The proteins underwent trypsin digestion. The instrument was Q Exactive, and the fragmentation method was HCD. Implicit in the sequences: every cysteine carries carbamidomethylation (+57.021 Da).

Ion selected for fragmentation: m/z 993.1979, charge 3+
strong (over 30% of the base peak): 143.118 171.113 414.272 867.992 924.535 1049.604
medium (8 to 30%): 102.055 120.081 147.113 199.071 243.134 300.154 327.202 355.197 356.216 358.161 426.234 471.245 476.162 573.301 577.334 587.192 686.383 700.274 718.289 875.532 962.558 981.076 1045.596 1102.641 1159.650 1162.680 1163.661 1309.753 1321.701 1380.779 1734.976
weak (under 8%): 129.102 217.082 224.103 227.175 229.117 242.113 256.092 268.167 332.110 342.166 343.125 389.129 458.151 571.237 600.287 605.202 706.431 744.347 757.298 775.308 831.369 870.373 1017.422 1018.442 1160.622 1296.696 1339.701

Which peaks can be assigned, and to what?
y1 = 147.113, y4 = 414.272, y5 = 577.334, y8 = 875.532, y9 = 962.558, y10 = 1049.604, y11 = 1162.680, y12 = 1309.753, y13 = 1380.779, y17 = 1734.976, y17(2+) = 867.992, y18(2+) = 924.535, y19(2+) = 981.076, y20(2+) = 1045.596, y22(2+) = 1159.650, b2 = 171.113, b3 = 300.154, b8 = 775.308, y1-H2O = 129.102, b8-H2O = 757.298, a2 = 143.118, internal-ES-H2O = 199.071, internal-ES = 217.082, internal-PSG-H2O = 224.103, internal-IL = 227.175, internal-DL = 229.117, internal-PSG = 242.113, internal-IE = 243.134, internal-PGI = 268.167, internal-SED = 332.110, internal-LPSG = 355.197, internal-LEI = 356.216, internal-EDL = 358.161, internal-GSED = 389.129, internal-PSGLA = 426.234, internal-DLEI = 471.245, internal-PSGLAF = 573.301, imm. E = 102.055, imm. F = 120.081

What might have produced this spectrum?
GIESGSEDLEILPSGLAFISSGLKYPGIK
Confidence: firm, 99%

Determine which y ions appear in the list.
y1, y4, y5, y8, y9, y10, y11, y12, y13, y17, y18, y19, y20 and y22.

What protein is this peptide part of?
Paraoxonase (PON1, A0ABI7WBS0), residues 47 to 75.